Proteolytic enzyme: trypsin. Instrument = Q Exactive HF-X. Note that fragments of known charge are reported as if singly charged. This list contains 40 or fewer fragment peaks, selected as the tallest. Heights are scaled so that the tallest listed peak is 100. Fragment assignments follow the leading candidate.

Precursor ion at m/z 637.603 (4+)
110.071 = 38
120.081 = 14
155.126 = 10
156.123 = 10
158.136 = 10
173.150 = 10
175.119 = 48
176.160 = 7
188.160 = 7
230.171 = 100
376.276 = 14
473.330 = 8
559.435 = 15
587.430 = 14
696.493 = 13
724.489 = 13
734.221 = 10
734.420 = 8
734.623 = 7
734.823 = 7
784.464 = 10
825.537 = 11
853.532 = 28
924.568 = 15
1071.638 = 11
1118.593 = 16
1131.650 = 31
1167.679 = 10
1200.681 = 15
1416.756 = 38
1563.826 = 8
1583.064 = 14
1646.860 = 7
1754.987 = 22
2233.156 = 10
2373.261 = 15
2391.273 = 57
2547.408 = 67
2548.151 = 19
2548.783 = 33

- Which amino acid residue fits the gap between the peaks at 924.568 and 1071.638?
  The gap equals 147.070 and corresponds to phenylalanine (F), which has a residue mass of 147.068.

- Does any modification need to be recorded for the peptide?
  Yes, a TMT 6/10/11-plex tag on the N-terminus, a TMT 6/10/11-plex tag on K1 and a TMT 6/10/11-plex tag on K13.

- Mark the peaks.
  175.12 is y1, 784.46 is y4, 1131.65 is y7, 587.43 is b1, 724.49 is b2, 853.53 is b3, 924.57 is b4, 1071.64 is b5, 1200.68 is b6, 1416.76 is b8, 1563.83 is b9, 1646.86 is b10-H2O, 559.44 is a1, 696.49 is a2, 825.54 is a3, 2547.41 is prec, 110.07 is imm H, 120.08 is imm F, 230.17 is tag ion

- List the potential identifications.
  [TMT6plex]-K[TMT6plex]HEAFETDFTVHK[TMT6plex]DR (confident)